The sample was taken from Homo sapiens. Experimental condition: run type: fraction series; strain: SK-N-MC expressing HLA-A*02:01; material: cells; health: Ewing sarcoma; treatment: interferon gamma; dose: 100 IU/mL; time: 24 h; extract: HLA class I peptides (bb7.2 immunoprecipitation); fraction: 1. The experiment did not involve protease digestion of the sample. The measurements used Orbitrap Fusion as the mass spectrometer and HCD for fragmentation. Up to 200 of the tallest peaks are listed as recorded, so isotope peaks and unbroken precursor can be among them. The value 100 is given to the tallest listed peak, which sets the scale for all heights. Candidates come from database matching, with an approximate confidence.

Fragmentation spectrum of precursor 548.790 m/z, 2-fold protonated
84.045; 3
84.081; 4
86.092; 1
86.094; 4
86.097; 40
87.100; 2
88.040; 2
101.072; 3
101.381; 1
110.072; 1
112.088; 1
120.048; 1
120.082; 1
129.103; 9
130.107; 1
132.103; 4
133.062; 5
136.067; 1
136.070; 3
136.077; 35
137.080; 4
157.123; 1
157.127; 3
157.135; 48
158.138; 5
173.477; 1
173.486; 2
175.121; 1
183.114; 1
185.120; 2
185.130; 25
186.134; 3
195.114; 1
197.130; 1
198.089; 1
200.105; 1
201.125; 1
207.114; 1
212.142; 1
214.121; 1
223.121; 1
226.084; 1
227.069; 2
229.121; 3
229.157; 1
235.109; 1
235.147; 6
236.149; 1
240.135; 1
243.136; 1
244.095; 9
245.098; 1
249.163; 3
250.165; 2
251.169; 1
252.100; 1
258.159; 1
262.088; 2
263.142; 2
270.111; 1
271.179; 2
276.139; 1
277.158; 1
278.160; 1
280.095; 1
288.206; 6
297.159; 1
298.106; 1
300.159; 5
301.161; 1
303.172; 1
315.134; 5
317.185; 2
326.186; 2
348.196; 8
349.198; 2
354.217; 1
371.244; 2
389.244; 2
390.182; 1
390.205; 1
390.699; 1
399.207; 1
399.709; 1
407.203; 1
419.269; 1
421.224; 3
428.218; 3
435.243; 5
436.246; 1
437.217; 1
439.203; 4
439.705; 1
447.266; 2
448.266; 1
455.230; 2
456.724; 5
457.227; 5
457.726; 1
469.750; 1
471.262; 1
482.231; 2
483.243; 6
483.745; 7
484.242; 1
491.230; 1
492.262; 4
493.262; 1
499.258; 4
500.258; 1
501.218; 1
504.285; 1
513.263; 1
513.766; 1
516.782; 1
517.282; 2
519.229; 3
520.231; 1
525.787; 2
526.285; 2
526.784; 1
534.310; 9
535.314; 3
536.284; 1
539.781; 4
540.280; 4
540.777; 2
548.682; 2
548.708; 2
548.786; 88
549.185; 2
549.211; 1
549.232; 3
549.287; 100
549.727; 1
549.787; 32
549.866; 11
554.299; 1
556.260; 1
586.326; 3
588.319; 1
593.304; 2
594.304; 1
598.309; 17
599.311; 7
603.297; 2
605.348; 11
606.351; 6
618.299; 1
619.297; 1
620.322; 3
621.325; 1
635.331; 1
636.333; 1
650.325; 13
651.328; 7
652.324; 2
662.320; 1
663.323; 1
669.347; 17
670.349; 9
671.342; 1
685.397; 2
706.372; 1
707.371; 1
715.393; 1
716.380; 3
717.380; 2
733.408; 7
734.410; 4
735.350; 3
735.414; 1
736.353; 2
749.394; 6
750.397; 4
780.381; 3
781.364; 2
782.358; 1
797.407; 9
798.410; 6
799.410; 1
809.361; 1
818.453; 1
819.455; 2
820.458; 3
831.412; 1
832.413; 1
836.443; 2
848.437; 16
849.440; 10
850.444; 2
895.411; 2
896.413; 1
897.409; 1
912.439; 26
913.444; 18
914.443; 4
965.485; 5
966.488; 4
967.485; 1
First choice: ALYVGGM[+15.9949]KEI (0.99)
PTMs: oxidation on M7 | Chemical formula: C49H81N11O15S | Theoretical neutral mass: 1095.5634 Da | Intensity explained: 31% | Neutral mass: 1095.565 Da | Order not fixed by the main ion series: A1-L2
Fragment annotation:
ion	m/z
a2	157.135
immonium L/I	86.097
immonium Y	136.077
b2	185.130
y6	650.325
b3	348.196
b9++ isotope	483.745
y6 isotope	651.328
y7	749.394
b9++	483.243
internal-YV-CO	235.147
a2 isotope	158.138
b9	965.485
y1	132.103
prec-NH3++	540.280
immonium K-NH3	84.081
b9 isotope	966.488
prec-H2O++	539.781
immonium Y isotope	137.080
y7 isotope	750.397
internal-LY-CO	249.163
b2 isotope	186.134
immonium E-H2O	84.045
y6-CH4SO	586.326
immonium L/I isotope	87.100
internal-GGM[+15.9949]	262.088
b4	447.266
y3	389.244
y5	593.304
y7-CH4SO	685.397
prec-NH3++ isotope	540.777
b3 isotope	349.198
b8	836.443
internal-YV	263.142
b9++ 2nd isotope	484.242
internal-LY	277.158
y4	536.284
b9 2nd isotope	967.485
a4	419.269
b5	504.285
y2-H2O	243.136
internal-GGM[+15.9949]K	390.182
b4 isotope	448.266
internal-YV-CO isotope	236.149
y5 isotope	594.304
internal-VGG	214.121
y5++	297.159
internal-M[+15.9949]K	276.139
Further peaks fit a co-eluting peptide: ALDQAYM[+15.9949]RI (2+), giving y2 288.206, b3 300.159, b4 428.218, y3 435.243, b5 499.258, y4 598.309, b6 662.320, y5 669.347, y6 797.407, b7 809.361, y7 912.439